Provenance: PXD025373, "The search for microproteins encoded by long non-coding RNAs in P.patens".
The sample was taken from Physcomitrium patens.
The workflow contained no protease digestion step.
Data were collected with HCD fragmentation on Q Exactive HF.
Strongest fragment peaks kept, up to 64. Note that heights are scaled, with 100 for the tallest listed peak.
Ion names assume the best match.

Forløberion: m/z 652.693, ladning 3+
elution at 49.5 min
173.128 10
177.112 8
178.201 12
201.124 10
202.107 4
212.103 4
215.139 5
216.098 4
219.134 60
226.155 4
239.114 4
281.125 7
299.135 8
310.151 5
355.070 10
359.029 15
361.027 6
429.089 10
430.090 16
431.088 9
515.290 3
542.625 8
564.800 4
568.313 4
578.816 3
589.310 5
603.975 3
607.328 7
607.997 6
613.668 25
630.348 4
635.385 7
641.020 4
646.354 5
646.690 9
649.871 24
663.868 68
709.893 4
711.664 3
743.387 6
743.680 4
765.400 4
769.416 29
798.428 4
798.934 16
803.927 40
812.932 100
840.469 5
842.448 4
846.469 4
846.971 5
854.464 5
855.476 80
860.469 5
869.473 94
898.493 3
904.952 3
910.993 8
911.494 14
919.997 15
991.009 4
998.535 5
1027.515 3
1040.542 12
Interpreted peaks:
219.134  y2
630.348  y6
568.313  y17³⁺
589.310  b5
743.387  b7
842.448  b8
578.816  b11²⁺
607.328  b12²⁺
663.868  b13²⁺
769.416  b15²⁺
812.932  b16²⁺
869.473  b17²⁺
919.997  b18²⁺
201.124  y2-H2O
803.927  b16-H2O²⁺
860.469  b17-H2O²⁺
910.993  b18-H2O²⁺
646.690  precursor-H2O³⁺
212.103  int. PN
215.139  int. IT
281.125  int. PNS-H2O
299.135  int. PNS
911.494  b18-H2O²⁺ isotope
Call: RPFSTPGVTGRGIPNSITV
Probability correct: 99%
Molecular formula: C86H142N26O26 | Calculated mass: 1955.0589 Da | Matched intensity: 58% | Bonds covered: 11 of 18 | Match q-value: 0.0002 | Measured neutral mass: 1955.057 Da | Residues whose order the peaks leave open: R1-P2, F3-T5, P6-G7, T9-R11, P14-N15